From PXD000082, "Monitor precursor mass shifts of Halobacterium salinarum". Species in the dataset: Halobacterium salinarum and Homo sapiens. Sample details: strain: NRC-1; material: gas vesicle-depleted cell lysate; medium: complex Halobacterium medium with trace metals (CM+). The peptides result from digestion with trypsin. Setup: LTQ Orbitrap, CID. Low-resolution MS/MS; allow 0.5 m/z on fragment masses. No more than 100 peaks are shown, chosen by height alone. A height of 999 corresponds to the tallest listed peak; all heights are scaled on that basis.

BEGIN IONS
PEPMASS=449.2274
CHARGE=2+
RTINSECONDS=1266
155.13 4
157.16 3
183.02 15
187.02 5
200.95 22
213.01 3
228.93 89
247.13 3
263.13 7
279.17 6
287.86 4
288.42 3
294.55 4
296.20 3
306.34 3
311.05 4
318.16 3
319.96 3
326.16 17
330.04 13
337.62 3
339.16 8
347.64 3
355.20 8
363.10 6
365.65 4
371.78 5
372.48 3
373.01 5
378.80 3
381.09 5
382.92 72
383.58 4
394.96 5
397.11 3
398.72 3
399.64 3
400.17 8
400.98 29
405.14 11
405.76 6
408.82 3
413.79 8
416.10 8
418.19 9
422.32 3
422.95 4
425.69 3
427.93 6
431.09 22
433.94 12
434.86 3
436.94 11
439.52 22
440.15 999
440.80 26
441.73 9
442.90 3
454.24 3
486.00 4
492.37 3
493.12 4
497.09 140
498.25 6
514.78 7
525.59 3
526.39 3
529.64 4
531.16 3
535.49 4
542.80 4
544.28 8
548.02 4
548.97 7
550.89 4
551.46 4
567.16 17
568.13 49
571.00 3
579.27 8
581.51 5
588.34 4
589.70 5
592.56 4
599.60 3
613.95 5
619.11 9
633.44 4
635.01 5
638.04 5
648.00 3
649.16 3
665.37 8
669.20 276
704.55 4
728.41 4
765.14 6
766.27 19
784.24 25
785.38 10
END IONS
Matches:
#1 IDTAPHPF	0.98
Precursor mass error: +1.1 ppm
Matched intensity: 74%
Backbone bonds with an ion: 4 of 7
Protein: Metal-dependent carboxypeptidase (cxp, Q9HMB7)
Protein positions: 231-238
Species: Halobacterium salinarum
Stretches of unproven order: P5-F8
Ion assignments:
ion	m/z
a2	200.95
b2	228.93
b4	400.98
precursor-18^2+	440.15
precursor-17^2+	440.80
y4	497.09
y4 isotope	498.25
y5	568.13
y6	669.20
y7	784.24
y7 isotope	785.38